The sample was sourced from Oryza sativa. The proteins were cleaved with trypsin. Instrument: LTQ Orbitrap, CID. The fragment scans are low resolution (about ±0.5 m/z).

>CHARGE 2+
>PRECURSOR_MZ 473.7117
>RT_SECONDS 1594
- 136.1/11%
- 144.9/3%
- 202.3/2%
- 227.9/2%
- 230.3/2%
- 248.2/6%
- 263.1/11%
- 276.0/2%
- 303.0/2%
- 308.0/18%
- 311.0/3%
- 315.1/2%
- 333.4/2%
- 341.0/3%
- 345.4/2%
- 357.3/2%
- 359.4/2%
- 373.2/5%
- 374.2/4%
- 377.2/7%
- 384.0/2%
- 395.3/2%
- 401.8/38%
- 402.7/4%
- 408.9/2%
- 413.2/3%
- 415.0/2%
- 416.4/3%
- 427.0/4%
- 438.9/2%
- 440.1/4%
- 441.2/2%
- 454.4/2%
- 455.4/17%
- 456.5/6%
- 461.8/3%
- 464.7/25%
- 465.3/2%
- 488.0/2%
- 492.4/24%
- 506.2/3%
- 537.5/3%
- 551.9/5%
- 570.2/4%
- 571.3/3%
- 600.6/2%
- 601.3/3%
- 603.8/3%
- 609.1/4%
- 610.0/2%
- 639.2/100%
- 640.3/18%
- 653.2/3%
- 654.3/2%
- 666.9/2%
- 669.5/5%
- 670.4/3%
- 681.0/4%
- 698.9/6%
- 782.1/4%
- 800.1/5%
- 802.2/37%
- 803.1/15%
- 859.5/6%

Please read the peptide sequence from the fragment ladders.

Taking the precursor at m/z 473.7117 with its charge of 2+, we get a neutral mass of 945.409 Da.

y ions read from the C-terminal end; the starting point is water plus a proton (19.018):
y2 248.2: +229.2 = possibly D + N, or K/Q + T (order not shown)
y3 377.2: +129.0 = E
y4 492.4: +115.2 = D
y5 639.2: +146.8 = F
y6 802.2: +163.0 = Y
y7 859.5: +57.3 = G
Beyond the last y ion, up to the whole peptide (MH+): 86.9 = S

The b series goes from the N-terminus, and its starting value is a proton (1.007):
b2 144.9: +143.9 = possibly G + S (order not shown)
b3 308.0: +163.1 = Y
b4 455.4: +147.4 = F
b5 570.2: +114.8 = D
Taking water and the last b ion from MH+ leaves 358.2 = a gap (residues unknown)

Together the steps give SGYFDE<229.2>, with each open stretch written as its mass.

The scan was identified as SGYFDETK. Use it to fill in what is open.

TK weighs 229.143, for the gap of 229.2.
Whole peptide: calculated 945.408 Da, measured 945.409.

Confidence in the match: high
Matched peaks: 136.1 [imm. Y], 144.9 [b2], 248.2 [y2], 308.0 [b3], 377.2 [y3], 401.8 [y6^2], 455.4 [b4], 456.5 [b4 M+1], 464.7 [precursor-H2O^2], 492.4 [y4], 570.2 [b5], 639.2 [y5], 640.3 [y5 M+1], 802.2 [y6], 803.1 [y6 M+1], 859.5 [y7]